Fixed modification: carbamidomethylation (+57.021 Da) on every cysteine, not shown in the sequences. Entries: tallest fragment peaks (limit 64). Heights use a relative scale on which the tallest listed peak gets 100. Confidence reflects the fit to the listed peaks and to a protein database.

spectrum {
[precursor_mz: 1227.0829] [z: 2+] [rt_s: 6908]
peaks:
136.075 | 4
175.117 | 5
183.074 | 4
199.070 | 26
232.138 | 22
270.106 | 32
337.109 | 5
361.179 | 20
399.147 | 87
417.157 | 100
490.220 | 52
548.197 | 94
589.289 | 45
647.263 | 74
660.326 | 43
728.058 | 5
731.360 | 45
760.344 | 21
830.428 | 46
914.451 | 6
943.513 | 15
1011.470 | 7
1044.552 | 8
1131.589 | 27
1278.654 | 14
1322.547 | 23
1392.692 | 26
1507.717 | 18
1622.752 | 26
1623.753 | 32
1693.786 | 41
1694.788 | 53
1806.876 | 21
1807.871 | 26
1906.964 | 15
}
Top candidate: [+27.9949]-TASEMVLADDNFSTIVAAVEEGR
P(correct): 85%
Modifications: formylation on the N-terminus
Formula: C103H165N27O40S
Matched intensity: 94%
Bonds covered: 19 of 22
Annotated peaks: 175.117 (y1), 183.074 (b2-H2O), 232.138 (y2), 270.106 (b3-H2O), 361.179 (y3), 399.147 (b4-H2O), 417.157 (b4), 490.220 (y4), 548.197 (b5), 589.289 (y5), 647.263 (b6), 660.326 (y6), 731.360 (y7), 760.344 (b7), 830.428 (y8), 943.513 (y9), 1044.552 (y10), 1131.589 (y11), 1278.654 (y12), 1322.547 (b12), 1392.692 (y13), 1507.717 (y14), 1622.752 (y15), 1623.753 (y15+i), 1693.786 (y16), 1694.788 (y16+i), 1806.876 (y17), 1807.871 (y17+i)

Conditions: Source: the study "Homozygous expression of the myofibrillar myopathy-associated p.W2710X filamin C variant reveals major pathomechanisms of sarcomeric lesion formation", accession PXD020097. organism=Mus musculus. The sample: material: soleus muscle fiber sarcoplasm, laser-microdissected; extract: tryptic digest. Proteins were cut into peptides with trypsin. Analysis was carried out on Q Exactive.